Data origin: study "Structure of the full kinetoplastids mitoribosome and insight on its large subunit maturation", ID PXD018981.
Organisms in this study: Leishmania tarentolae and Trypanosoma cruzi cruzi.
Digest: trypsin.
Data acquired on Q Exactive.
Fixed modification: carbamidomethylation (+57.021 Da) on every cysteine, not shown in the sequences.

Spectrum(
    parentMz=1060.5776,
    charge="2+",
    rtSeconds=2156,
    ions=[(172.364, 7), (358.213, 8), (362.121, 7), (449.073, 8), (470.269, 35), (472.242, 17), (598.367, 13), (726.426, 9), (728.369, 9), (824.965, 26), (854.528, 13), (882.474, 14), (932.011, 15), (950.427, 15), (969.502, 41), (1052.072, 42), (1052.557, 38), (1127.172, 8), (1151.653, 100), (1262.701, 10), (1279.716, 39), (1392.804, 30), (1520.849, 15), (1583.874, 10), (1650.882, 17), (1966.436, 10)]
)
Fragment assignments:
y4 470.269
y5 +K 598.367
y6 +Q 726.426
y7 +K 854.528
y10 +PAE 1151.653
y11 +Q 1279.716
y12 +L 1392.804
y13 +Q 1520.849
y14++ +Q 824.965
y15++ +D 882.474
y16++ +V 932.011
b4 472.242
b6 +QQ 728.369
b8 +LQ 969.502
b14 1650.882
y11-NH3 1262.701
parent-NH3++ 1052.072
Peptide: KEVDQQLQPAEKQKPTPR (99%)
Modified residues: none; Formula: C91H154N28O30; Calculated mass: 2119.1386 Da; Precursor error: +1.0 ppm; Bond coverage: 11 of 17; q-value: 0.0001; Protein: Pyruvate dehydrogenase E1 component subunit alpha (C3747_2g671, O96865); Species: Trypanosoma cruzi; Measured neutral mass: 2119.141 Da